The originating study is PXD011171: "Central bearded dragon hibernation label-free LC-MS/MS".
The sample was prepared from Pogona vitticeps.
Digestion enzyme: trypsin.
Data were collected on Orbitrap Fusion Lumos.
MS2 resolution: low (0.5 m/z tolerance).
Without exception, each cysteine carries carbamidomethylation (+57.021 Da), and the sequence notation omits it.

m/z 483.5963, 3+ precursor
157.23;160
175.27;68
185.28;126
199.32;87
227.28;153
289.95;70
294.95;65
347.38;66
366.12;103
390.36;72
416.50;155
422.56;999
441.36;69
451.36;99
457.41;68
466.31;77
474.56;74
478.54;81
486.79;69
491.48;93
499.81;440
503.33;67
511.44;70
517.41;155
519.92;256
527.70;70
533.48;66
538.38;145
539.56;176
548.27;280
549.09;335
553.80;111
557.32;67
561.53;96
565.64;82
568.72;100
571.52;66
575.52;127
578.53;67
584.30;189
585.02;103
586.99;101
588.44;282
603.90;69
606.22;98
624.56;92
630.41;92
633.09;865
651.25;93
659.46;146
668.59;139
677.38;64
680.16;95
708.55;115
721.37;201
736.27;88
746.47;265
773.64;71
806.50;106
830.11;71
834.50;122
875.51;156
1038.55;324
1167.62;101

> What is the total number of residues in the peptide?
Number of residues: 13.

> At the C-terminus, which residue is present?
Lysine, K.

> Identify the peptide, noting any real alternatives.
LAPEYESAATRLK
Confidence: near certain, 99%

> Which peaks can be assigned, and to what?
517.41 y4+
588.44 y5+
294.95 y5++
659.46 y6+
746.47 y7+
875.51 y8+
1038.55 y9+
519.92 y9++
1167.62 y10+
584.30 y10++
633.09 y11++
668.59 y12++
185.28 b2+
575.52 y10-H2O++
557.32 b5-NH3+
157.23 a2+
422.56 y11+++ or b8-H2O++

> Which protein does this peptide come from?
Protein disulfide-isomerase (PDIA3, A0A6J0TDZ9), residues 207 to 219.